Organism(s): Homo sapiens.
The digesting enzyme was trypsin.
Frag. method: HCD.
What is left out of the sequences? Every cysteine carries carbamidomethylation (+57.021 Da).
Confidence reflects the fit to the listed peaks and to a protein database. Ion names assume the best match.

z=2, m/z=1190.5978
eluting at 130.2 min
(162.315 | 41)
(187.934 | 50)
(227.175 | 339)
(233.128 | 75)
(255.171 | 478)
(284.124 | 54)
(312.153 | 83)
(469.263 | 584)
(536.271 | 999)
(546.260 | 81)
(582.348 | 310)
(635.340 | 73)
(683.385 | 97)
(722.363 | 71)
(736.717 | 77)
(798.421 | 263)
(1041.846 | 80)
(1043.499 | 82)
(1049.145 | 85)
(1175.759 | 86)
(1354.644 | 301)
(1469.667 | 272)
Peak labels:
* 536.271 = y4
* 635.340 = y5 +V
* 722.363 = y6 +S
* 1043.499 = y9 +AYS
* 1354.644 = y12 +PDV
* 1469.667 = y13 +D
* 255.171 = b2 +(+42.01)-LV
* 469.263 = b4 +VD
* 582.348 = b5 +L
* 683.385 = b6 +T
* 798.421 = b7 +D
* 227.175 = a2
* 312.153 = internal PDV
Top candidate: (+42.01)-LVVDLTDIDPDVAYSSVPYEK (prob. 99%)
Modifications: acetylation on the N-terminus; Molecular formula: C108H166N22O38; Calculated mass: 2379.1733 Da; Matched intensity: 86%; Bond coverage: 11 of 20; Protein match: Leukotriene A-4 hydrolase (LTA4H, P09960); Protein positions: 366-386; Species: Homo sapiens; Observed mass: 2379.181 Da; Order not shown by the fragments: L1-V2, V3-D4, P10-V12, A13-S15, P18-K21